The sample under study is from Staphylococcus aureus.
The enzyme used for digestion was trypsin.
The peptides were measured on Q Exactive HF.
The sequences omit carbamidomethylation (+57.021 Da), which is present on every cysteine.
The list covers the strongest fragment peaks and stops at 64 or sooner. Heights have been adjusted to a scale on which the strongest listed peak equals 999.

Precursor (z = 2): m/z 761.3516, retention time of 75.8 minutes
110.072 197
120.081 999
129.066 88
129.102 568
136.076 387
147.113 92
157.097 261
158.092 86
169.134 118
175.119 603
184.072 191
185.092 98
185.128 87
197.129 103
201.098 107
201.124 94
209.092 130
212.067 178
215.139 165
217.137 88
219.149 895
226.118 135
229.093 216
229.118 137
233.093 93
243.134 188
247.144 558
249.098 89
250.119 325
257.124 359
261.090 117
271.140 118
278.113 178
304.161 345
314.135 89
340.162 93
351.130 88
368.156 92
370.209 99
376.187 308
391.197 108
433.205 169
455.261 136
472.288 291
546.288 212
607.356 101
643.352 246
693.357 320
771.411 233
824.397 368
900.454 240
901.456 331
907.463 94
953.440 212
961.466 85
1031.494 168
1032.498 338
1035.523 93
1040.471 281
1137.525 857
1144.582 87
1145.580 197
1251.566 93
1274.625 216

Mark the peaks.
175.119: y1 | 304.161: y2 | 433.205: y3 | 546.288: y4 | 693.357: y5 | 824.397: y6 | 953.440: y7 | 1040.471: y8 | 1137.525: y9 | 1251.566: y10 | 157.097: b2 | 271.140: b3 | 158.092: y1-NH3 | 368.156: b4-NH3 | 129.102: a2 | 314.135: internal PSE | 120.081: immonium F

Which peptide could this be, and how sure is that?
GVNNPSEMFLEER [almost certain]
Further peaks fit a co-eluting peptide: FVELMEQGNPSLR, charge 2, m/z 760.38; its peaks: 247.144: b2 | 376.187: b3 | 472.288: y4 | 643.352: y6 | 771.411: y7 | 900.454: y8 | 1031.494: y9 | 1144.582: y10